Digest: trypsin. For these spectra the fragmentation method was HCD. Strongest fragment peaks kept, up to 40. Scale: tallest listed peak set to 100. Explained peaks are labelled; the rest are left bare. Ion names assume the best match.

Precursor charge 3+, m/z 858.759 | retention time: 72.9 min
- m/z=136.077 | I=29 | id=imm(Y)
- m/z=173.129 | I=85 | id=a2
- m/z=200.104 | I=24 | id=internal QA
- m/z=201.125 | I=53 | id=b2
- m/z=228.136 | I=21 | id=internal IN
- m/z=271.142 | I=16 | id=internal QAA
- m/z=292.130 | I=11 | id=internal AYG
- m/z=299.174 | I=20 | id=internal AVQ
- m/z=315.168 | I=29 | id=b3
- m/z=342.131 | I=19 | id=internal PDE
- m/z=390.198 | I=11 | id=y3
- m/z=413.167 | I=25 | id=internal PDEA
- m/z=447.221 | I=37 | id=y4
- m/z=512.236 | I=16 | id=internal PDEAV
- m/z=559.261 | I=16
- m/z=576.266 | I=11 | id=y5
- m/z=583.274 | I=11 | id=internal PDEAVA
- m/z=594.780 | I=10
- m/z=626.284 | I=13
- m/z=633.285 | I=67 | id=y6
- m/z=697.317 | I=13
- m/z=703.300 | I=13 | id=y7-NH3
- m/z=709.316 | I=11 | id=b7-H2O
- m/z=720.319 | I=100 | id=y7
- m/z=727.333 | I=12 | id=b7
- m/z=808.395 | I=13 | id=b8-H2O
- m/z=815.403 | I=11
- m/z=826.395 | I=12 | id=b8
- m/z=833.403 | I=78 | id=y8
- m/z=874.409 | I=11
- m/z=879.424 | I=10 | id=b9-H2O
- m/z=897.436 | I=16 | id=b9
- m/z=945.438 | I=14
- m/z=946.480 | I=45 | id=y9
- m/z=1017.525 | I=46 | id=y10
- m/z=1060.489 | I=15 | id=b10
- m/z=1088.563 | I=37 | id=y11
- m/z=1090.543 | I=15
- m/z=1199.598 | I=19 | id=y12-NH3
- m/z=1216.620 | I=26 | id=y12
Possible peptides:
- SINPDEAVAYGAAVQAAILSGEGNEK	moderate, 70%
- SINPDEAVAYGAAVQAAILSGEGDQK	very weak, 10%
- SINPDEAVAYGAAVQAAILSGEGN[+0.9840]QK	very weak, 5%
Precursor neutral mass: 2573.255 Da